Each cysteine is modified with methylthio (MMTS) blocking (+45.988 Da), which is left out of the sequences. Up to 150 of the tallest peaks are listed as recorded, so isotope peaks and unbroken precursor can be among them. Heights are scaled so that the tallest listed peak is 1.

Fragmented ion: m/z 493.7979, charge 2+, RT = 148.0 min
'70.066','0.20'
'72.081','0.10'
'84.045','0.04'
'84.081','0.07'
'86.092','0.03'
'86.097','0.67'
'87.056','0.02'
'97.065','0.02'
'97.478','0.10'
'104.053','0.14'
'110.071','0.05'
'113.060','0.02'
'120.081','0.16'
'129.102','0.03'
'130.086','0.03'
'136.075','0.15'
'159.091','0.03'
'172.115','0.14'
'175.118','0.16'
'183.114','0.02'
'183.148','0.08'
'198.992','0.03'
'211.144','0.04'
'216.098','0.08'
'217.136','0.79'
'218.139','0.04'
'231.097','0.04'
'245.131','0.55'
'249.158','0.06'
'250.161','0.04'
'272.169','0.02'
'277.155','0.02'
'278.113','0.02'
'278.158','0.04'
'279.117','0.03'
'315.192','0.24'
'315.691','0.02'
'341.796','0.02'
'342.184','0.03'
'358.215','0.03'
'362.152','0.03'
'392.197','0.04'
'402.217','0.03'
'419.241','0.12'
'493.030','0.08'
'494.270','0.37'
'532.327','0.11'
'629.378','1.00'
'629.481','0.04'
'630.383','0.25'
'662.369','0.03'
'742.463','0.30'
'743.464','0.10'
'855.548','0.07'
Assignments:
imm. P 70.066
imm. L/I 86.097
imm. M 104.053
y1 175.118
internal-LP-CO 183.148
internal-LP 211.144
a2 217.136
a2 M+1 218.139
b2 245.131
y5^2 315.192
y5^2 M+1 315.691
internal-PIM 342.184
b3 358.215
y3-NH3 402.217
y3 419.241
y4 532.327
y5 629.378
y5 M+1 630.383
y6 742.463
y6 M+1 743.464
y7 855.548
Shortlist: {"MLLPIMLR": "99%"}
Modified residues: none | Precursor error: -0.4 ppm | Share of listed intensity explained: 71% | Observed mass: 985.581 Da | Stretches of unproven order: M6-L7

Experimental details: Source organism: Saccharomyces cerevisiae. Sample details: material: whole cell lysate, affinity pulldown eluate; medium: YPD; time: mid-exponential phase. The proteins had been digested by trypsin. Acquisition was done on Q Exactive.